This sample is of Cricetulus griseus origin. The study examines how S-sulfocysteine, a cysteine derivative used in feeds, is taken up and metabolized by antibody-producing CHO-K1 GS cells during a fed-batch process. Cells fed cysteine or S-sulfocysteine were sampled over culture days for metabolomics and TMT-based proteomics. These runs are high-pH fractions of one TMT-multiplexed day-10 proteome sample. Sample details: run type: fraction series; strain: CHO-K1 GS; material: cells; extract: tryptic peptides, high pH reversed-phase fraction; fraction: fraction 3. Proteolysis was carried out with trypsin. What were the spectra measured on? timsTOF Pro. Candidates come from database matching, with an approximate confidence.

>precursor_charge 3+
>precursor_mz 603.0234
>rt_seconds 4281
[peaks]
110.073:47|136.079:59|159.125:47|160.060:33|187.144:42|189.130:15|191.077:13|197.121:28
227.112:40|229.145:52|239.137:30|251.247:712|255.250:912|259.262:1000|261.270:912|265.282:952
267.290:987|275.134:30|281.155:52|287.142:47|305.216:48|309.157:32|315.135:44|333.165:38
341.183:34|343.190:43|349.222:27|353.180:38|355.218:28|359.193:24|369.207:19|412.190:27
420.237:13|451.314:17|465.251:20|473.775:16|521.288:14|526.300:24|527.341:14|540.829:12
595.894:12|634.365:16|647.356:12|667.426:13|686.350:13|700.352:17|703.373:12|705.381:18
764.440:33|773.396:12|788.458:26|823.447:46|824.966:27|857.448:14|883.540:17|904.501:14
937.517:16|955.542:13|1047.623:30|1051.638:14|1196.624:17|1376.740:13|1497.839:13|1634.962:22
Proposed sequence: (tmtpro)-DTIVGRPPTDK(tmtpro) (prob. 90%)
Chemical formula: C67[13C]14H137N17[15N]4O24
Theoretical neutral mass: 1806.0496 Da
Explained intensity: 2%
Backbone bonds with an ion: 6 of 10
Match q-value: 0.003
Protein match: Atlastin GTPase 3 (Atl3, A0A8C2QK54)
Taxon: Cricetulus griseus
Observed mass: 1806.048 Da
Order taken from the database: V4-R6, P8-D10
What each peak is: 764.440: y4; 451.314: y1; 634.365: b3; 473.775: b6^2; 521.288: b2; 420.237: b1